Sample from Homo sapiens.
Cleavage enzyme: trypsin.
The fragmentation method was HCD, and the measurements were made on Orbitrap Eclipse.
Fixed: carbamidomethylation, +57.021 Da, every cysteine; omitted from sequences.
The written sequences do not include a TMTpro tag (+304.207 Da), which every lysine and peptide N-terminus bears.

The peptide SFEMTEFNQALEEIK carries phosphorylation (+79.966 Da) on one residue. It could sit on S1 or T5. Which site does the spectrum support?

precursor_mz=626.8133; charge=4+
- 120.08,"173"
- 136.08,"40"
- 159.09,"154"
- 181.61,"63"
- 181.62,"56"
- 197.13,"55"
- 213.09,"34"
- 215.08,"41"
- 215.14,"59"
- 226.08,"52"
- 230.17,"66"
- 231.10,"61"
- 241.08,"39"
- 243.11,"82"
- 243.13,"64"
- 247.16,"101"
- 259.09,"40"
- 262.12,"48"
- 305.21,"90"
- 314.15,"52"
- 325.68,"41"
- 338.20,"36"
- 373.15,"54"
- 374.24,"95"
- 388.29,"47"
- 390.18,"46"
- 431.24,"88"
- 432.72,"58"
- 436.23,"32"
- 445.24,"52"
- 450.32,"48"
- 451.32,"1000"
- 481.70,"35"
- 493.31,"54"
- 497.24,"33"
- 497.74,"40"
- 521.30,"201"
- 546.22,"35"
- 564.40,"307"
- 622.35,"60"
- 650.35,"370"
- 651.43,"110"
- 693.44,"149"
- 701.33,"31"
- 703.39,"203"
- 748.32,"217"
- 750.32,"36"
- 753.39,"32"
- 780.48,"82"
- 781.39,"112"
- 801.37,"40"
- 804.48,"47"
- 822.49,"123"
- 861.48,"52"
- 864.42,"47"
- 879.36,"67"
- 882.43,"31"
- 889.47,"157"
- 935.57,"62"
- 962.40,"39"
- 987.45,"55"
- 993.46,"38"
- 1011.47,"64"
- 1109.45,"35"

Supporting ion data: b3 at 748.32 and b4 at 879.36. Fit: S1, not T5. It sits on S1: S[+79.9663]FEMTEFNQALEEIK.

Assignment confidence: 99%
Ion assignments: 451.32 [y1], 564.40 [y2], 693.44 [y3], 822.49 [y4], 935.57 [y5], 748.32 [b3], 879.36 [b4], 1109.45 [b6], 804.48 [y4-H2O], 521.30 [b2-H3PO4], 650.35 [b3-H3PO4], 781.39 [b4-H3PO4], 882.43 [b5-H3PO4], 962.40 [b5-H2O], 1011.47 [b6-H3PO4], 213.09 [TE-H2O internal], 215.14 [LE-CO internal], 231.10 [TE internal], 241.08 [EE-H2O internal], 243.11 [NQ internal], 243.13 [LE internal], 259.09 [EE internal], 262.12 [FN internal], 314.15 [NQA internal], 390.18 [FNQ internal], 120.08 [imm F], 305.21 [tag ion]